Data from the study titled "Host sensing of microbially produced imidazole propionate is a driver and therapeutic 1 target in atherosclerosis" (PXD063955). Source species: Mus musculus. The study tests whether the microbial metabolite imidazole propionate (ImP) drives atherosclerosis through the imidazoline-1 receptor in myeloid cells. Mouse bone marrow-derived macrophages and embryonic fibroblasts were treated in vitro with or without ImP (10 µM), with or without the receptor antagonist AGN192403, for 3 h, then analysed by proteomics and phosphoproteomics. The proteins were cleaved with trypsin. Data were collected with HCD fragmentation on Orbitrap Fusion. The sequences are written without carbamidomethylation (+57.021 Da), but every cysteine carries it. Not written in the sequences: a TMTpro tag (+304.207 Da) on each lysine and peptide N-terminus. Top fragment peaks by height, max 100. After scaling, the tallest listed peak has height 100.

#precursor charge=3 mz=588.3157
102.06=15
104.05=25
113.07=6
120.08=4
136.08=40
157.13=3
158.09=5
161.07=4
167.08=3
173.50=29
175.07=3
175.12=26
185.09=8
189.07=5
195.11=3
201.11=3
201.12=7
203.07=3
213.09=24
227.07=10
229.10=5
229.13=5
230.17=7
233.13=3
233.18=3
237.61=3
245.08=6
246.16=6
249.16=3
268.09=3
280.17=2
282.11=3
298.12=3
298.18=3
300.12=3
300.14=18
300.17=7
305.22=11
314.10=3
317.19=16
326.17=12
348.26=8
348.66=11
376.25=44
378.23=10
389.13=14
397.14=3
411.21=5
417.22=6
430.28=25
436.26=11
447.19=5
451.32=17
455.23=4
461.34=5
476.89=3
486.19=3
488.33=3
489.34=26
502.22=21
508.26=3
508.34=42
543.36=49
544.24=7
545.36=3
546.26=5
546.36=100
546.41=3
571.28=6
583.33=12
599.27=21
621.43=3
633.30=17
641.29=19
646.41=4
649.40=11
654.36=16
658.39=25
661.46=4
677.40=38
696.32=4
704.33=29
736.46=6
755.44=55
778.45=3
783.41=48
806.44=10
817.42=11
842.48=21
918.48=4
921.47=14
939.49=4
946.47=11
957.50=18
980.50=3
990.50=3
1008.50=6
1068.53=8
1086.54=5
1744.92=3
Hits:
1. AIGMEDSPDLLAAR [0.99]
Molecular formula: C69[13C]7H128N18[15N]2O25S
Calculated monoisotopic mass: 1761.9256 Da
Error: -0.2 ppm
Bond coverage: 13 of 13
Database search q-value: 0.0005
Protein: Asparagine synthetase [glutamine-hydrolyzing] (Asns, Q61024)
Protein's organism: Mus musculus
Observed mass: 1761.925 Da
Cleavage: one end was not made by the enzyme
Residues the ladder does not order: none
Assigned peaks: 102.06 (immonium E) | 104.05 (immonium M) | 158.09 (y1-NH3) | 161.07 (internal-GM-CO) | 167.08 (internal-SP-H2O) | 175.07 (internal-DS-CO) | 175.12 (y1) | 185.09 (internal-SP) | 189.07 (internal-GM) | 203.07 (internal-DS) | 213.09 (internal-PD) | 227.07 (internal-ED-H2O) | 229.13 (y2-NH3) | 245.08 (internal-ED) | 246.16 (y2) | 282.11 (internal-DSP-H2O) | 300.12 (internal-DSP) | 300.17 (y3-NH3) | 305.22 (tag ion) | 317.19 (y3) | 326.17 (internal-PDL) | 348.26 (a1) | 376.25 (b1) | 378.23 (y7²⁺) | 430.28 (y4) | 461.34 (a2) | 489.34 (b2) | 543.36 (y5) | 546.36 (b3) | 649.40 (a4) | 658.39 (y6) | 677.40 (b4) | 755.44 (y7) | 778.45 (a5) | 806.44 (b5) | 842.48 (y8) | 921.47 (b6) | 939.49 (y9-H2O) | 957.50 (y9) | 990.50 (b7-H2O) | 1008.50 (b7) | 1068.53 (y10-H2O) | 1086.54 (y10)